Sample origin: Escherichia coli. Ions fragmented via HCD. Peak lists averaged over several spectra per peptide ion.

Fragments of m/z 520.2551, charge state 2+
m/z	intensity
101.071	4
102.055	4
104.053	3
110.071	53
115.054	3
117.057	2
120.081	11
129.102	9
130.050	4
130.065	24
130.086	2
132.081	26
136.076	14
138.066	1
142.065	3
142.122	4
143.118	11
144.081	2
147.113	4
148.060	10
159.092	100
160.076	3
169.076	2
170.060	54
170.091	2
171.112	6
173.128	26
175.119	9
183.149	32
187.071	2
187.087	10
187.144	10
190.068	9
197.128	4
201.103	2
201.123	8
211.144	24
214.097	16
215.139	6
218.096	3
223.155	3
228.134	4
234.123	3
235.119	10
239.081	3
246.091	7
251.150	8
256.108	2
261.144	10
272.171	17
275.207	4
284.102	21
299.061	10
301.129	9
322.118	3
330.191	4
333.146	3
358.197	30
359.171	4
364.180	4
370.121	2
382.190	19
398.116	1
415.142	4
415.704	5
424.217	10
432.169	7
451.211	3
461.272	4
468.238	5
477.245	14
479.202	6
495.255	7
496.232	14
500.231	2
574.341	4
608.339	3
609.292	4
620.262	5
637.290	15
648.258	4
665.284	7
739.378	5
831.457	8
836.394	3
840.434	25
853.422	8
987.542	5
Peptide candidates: {"WNMLHPLE": "99%"}
Elemental formula: C48H70N12O12S
Monoisotopic mass: 1038.4957 Da
Matched intensity: 39%
Bond coverage: 7 of 7
Taxon: Escherichia coli
Annotation: 102.06: immonium E, 104.05: immonium M, 110.07: immonium H, 130.05: y1-H2O, 148.06: y1, 159.09: immonium W, 261.14: y2, 284.10: b2-NH3, 301.13: b2, 333.15: b5-NH3++, 358.20: y3, 359.17: int NML, 382.19: int MLH, 415.14: b3-NH3, 432.17: b3, 477.25: y4-H2O, 495.26: y4, 496.23: int NMLH, 608.34: y5, 665.28: b5-NH3, 739.38: y6, 836.39: y7-NH3, 853.42: y7